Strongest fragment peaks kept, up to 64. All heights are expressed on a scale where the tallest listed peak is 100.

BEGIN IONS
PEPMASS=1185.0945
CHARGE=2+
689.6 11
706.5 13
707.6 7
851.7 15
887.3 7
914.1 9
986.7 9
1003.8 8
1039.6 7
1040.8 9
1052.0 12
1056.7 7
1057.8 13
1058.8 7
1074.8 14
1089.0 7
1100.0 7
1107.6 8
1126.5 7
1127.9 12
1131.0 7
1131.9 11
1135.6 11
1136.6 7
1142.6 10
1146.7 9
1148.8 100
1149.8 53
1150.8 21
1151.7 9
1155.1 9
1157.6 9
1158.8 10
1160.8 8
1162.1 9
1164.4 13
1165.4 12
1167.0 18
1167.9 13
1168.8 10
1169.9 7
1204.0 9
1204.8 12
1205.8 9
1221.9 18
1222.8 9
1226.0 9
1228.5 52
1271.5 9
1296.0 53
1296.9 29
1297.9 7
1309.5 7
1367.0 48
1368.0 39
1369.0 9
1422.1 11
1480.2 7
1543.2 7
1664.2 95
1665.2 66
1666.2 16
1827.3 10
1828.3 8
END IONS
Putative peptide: NSNLNYPSIAFPSLSGTQTTTR
Certainty: 0.90
Explained intensity: 61%; Bond coverage: 7 of 21; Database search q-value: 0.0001; Residues whose order the peaks leave open: N1-N5, P7-S8, P12-L14, S15-R22
Annotation: 689.6 is b6-NH3, 706.5 is b6, 851.7 is y8, 986.7 is b9-NH3, 1003.8 is b9, 1056.7 is b10-H2O, 1057.8 is b10-NH3, 1058.8 is b10-NH3+i, 1074.8 is b10, 1131.9 is y11-NH3, 1148.8 is y11, 1149.8 is y11+i, 1204.8 is b11-NH3, 1205.8 is b11-NH3+i, 1221.9 is b11, 1222.8 is b11+i, 1296.0 is y12, 1296.9 is y12+i, 1367.0 is y13, 1368.0 is y13+i, 1480.2 is y14, 1664.2 is y16, 1665.2 is y16+i, 1827.3 is y17, 1828.3 is y17+i

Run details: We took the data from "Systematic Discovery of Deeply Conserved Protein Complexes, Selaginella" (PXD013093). The biological material was derived from Selaginella moellendorffii. Experimental condition: run type: fraction series; material: green tissue; extract: native protein extract, size exclusion chromatography; fraction: SEC fraction 26. The protein sample was treated with trypsin for digestion. Source instrument: Orbitrap Fusion Lumos. Fragments were measured at unit resolution, so match them within 0.5 m/z.